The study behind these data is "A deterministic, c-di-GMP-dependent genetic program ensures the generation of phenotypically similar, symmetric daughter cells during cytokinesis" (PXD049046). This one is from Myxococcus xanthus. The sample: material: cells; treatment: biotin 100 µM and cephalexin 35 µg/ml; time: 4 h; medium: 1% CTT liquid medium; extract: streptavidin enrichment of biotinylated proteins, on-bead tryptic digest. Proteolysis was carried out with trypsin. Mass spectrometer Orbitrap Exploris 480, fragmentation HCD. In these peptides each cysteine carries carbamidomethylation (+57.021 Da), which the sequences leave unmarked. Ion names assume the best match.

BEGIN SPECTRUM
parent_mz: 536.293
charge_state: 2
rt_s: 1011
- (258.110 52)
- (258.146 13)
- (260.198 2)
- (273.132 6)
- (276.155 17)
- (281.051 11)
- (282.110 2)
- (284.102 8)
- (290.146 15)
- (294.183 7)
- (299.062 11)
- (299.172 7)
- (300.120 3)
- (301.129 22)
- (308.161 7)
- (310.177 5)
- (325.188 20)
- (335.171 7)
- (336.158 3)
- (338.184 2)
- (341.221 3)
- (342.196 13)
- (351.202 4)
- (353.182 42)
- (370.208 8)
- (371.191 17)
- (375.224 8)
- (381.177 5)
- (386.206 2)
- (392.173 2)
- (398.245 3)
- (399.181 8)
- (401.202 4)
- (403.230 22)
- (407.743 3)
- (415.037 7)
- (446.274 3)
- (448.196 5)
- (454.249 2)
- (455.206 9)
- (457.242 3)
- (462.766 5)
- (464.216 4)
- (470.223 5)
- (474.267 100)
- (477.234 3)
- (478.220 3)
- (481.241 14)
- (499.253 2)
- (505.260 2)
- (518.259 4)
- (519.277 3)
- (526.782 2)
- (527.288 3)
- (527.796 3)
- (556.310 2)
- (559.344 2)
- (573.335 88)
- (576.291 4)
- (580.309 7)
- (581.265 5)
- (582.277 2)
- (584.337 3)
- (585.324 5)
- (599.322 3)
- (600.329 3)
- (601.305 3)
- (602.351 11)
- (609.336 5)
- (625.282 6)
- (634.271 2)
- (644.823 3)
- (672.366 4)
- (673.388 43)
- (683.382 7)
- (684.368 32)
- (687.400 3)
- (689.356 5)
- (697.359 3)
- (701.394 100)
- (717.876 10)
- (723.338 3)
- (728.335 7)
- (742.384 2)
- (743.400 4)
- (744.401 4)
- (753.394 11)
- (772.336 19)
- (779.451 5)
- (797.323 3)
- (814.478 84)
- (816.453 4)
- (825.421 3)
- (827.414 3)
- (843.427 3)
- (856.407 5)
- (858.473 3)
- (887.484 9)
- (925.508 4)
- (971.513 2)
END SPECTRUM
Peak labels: 290.146 = y2 +DR | 403.230 = y3 +L | 474.267 = y4 +A | 573.335 = y5 +V | 701.394 = y6 +Q | 351.202 = y6²⁺ | 814.478 = y7 +I | 407.743 = y7²⁺ | 258.110 = b2 +EQ | 371.191 = b3 +I | 499.253 = b4 +Q | 386.206 = y3-NH3 | 457.242 = y4-NH3 | 556.310 = y5-NH3 | 683.382 = y6-H2O | 684.368 = y6-NH3 | 342.196 = y6-H2O²⁺ | 925.508 = y8-NH3 | 462.766 = y8-H2O²⁺ | 353.182 = b3-H2O | 481.241 = b4-H2O | 580.309 = b5-H2O | 527.288 = p-H2O²⁺ | 299.172 = internal-QVA | 341.221 = internal-IQV | 370.208 = internal-QIQ
Top hit: EQIQVALDR (0.99)
Molecular formula: C45H78N14O16 | Matched intensity: 59% | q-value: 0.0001 | Protein's organism: Myxococcus xanthus | Order taken from the database: E1-Q2, D8-R9